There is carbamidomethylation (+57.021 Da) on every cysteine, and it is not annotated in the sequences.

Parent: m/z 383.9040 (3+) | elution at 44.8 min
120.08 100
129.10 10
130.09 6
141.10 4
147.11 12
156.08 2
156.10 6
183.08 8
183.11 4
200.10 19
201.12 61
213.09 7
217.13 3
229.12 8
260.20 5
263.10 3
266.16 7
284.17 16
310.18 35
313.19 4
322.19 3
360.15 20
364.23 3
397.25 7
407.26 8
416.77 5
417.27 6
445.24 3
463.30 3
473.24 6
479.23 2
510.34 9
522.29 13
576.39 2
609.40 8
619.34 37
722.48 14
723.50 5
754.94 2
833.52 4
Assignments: 147.11 is y1 +K | 284.17 is y2 +H | 397.25 is y3 +I | 510.34 is y4 +L | 609.40 is y5 +V | 722.48 is y6 +L | 229.12 is b2 +DI | 129.10 is y1-18 | 130.09 is y1-17 | 266.16 is y2-18 | 833.52 is y7-17 | 417.27 is y7-17^2 | 201.12 is a2 | 313.19 is int. IAQ | 364.23 is int. LIH | 463.30 is int. VLIH
Putative peptide: DIAQLVLIHK
Confidence in the match: almost certain, 99%
Mods: none; Chemical formula: C53H92N14O14; Precursor mass error: -1.4 ppm; Explained intensity: 37%; Bond coverage: 7 of 9; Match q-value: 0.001; Species: Caenorhabditis elegans; Measured neutral mass: 1148.690 Da; Order taken from the database: D1-I2, A3-Q4

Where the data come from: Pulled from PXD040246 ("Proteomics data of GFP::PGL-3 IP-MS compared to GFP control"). Species sampled: Caenorhabditis elegans. Immunoprecipitation-mass spectrometry was used to identify protein components of PGL granules in heat-stressed Caenorhabditis elegans embryos. GFP::PGL-3 was pulled down with GFP-Trap beads from extracts of embryos grown at 26 °C and compared with a GFP-only control pull-down. The protease here was trypsin. MS instrument: Orbitrap Exploris 480 | fragmentation: HCD.